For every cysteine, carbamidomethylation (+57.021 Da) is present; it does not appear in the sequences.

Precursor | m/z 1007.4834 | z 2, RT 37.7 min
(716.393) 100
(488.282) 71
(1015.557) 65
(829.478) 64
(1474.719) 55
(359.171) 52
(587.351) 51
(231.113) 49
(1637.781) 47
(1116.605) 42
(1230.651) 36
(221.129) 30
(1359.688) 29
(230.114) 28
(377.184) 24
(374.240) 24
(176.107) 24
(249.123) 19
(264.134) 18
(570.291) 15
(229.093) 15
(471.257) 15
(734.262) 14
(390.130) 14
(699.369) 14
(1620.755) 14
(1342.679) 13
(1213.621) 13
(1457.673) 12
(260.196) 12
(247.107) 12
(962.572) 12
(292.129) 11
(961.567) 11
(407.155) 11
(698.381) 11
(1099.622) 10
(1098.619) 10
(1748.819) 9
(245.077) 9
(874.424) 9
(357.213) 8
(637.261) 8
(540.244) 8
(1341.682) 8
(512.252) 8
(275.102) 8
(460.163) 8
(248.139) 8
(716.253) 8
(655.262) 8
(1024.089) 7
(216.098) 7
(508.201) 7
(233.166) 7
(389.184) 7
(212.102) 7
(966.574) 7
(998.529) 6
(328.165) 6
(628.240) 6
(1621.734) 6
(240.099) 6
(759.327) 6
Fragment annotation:
y2 +LK	260.196
y3 +N	374.240
y4 +N	488.282
y5 +V	587.351
y6 +E	716.393
y7 +I	829.478
y8 +W	1015.557
y9 +T	1116.605
y10 +N	1230.651
y11 +E	1359.688
y12 +D	1474.719
y13 +Y	1637.781
b2 +FT	249.123
b3 +Q	377.184
b4 +Y	540.244
y3-17	357.213
y4-17	471.257
y6-18	698.381
y6-17	699.369
y8-17	998.529
y10-17	1213.621
y11-18	1341.682
y13-17	1620.755
y14-17	1748.819
y14-18^2	874.424
b2-18	231.113
b3-18	359.171
b5-18	637.261
a2	221.129
a4	512.252
internal TQ-18	212.102
internal NT	216.098
internal NN	229.093
internal TQ	230.114
internal DE	245.077
internal QY-28	264.134
internal QY	292.129
internal QYD	407.155
internal TQYD	508.201
y11-18 iso1	1342.679
Likeliest peptide: FTQYDENTWIEVNNLK
Confidence in the match: secure
Other contenders: none
Modified residues: none
Chemical formula: C91H132N22O30
Precursor error: +2.1 ppm
Bond coverage: 13 of 15
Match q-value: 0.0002
Observed mass: 2012.952 Da
Residues whose order the peaks leave open: F1-T2, L15-K16

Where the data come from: Organism of origin: Mustela nigripes. The sample was digested using trypsin.